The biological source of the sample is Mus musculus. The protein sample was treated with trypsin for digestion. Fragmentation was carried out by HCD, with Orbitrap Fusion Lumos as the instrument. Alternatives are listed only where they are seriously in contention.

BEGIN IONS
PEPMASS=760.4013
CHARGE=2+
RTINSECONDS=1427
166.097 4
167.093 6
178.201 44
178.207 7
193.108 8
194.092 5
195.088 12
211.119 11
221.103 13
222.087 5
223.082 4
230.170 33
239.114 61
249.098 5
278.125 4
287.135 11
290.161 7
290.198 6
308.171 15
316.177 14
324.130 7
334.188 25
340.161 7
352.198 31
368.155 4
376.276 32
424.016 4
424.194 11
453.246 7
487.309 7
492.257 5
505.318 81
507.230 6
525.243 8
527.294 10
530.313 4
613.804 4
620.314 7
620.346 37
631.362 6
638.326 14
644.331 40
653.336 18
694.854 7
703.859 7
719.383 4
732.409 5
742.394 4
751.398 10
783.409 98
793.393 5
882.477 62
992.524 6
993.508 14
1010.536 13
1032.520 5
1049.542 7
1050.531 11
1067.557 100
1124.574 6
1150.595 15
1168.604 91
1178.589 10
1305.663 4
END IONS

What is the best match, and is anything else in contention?
ITHTGQVYDEK[+229.1629]
Confidence: 0.99
Not ruled out: none found

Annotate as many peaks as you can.
211.12 is TH-28 internal, 221.10 is TH-18 internal, 230.17 is whole tag, 239.11 is TH internal, 287.14 is TGQ internal, 334.19 is b(3)-18, 340.16 is THT internal, 352.20 is b(3), 376.28 is y(1), 424.19 is HTGQ internal, 453.25 is b(4), 487.31 is y(2)-18, 492.26 is b(5)-18, 505.32 is y(2), 620.31 is b(6)-18, 620.35 is y(3), 638.33 is b(6), 644.33 is y(9)-18^2, 653.34 is y(9)^2, 694.85 is y(10)-18^2, 703.86 is y(10)^2, 719.38 is b(7)-18, 751.40 is precursor-18^2, 783.41 is y(4), 882.48 is y(5), 992.52 is y(6)-18, 993.51 is y(6)-17, 1010.54 is y(6), 1049.54 is y(7)-18, 1050.53 is y(7)-17, 1067.56 is y(7), 1150.60 is y(8)-18, 1168.60 is y(8), 1305.66 is y(9)

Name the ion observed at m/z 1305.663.
m/z 1305.663 is due to y(9), that is, the last 9 residues (HTGQVYDEK), charge 1+.

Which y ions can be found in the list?
y1, y2, y3, y4, y5, y6, y7, y8, y9 and y10.

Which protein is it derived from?
NADH dehydrogenase [ubiquinone] iron-sulfur protein 6, mitochondrial (Ndufs6, P52503), residues 31 to 41.